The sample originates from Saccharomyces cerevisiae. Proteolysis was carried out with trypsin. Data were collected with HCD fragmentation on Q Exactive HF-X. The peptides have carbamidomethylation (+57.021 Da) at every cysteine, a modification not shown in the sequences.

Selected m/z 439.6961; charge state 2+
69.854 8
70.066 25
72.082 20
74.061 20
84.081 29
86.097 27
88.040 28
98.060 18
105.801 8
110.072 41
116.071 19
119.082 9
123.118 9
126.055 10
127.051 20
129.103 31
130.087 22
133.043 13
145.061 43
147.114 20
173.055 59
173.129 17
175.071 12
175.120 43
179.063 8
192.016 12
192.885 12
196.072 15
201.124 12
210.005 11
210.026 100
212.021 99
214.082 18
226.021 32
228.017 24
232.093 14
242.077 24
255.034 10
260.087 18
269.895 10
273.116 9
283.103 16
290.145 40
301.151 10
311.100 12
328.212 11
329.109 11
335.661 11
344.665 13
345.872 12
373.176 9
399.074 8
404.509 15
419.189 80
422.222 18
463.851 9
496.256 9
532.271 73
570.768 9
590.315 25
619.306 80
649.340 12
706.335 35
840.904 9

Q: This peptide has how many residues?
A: Length: 8 residues.

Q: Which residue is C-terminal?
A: R, arginine.

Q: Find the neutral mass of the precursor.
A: In daltons, 877.378, from (m/z − 1.00728) × 2.

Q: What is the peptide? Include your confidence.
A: DGSSLEDR (99%)

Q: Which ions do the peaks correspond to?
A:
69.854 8 ?
70.066 25 ?
72.082 20 ?
74.061 20 ?
84.081 29 ?
86.097 27 Imm-L/I
88.040 28 a1
98.060 18 ?
105.801 8 ?
110.072 41 ?
116.071 19 ?
119.082 9 ?
123.118 9 ?
126.055 10 ?
127.051 20 ?
129.103 31 ?
130.087 22 ?
133.043 13 ?
145.061 43 a2
147.114 20 ?
173.055 59 b2
173.129 17 int. SL-CO
175.071 12 int. SS
175.120 43 y1
179.063 8 ?
192.016 12 ?
192.885 12 ?
196.072 15 ?
201.124 12 int. SL
210.005 11 ?
210.026 100 ?
212.021 99 ?
214.082 18 ?
226.021 32 ?
228.017 24 ?
232.093 14 a3
242.077 24 b3-H2O
255.034 10 ?
260.087 18 b3
269.895 10 ?
273.116 9 y2-NH3
283.103 16 ?
290.145 40 y2
301.151 10 y5-H2O^2
311.100 12 ?
328.212 11 ?
329.109 11 b4-H2O
335.661 11 ?
344.665 13 y6-H2O^2
345.872 12 ?
373.176 9 y7-H2O^2
399.074 8 ?
404.509 15 ?
419.189 80 y3
422.222 18 ?
463.851 9 ?
496.256 9 ?
532.271 73 y4
570.768 9 ?
590.315 25 ?
619.306 80 y5
649.340 12 ?
706.335 35 y6
840.904 9 ?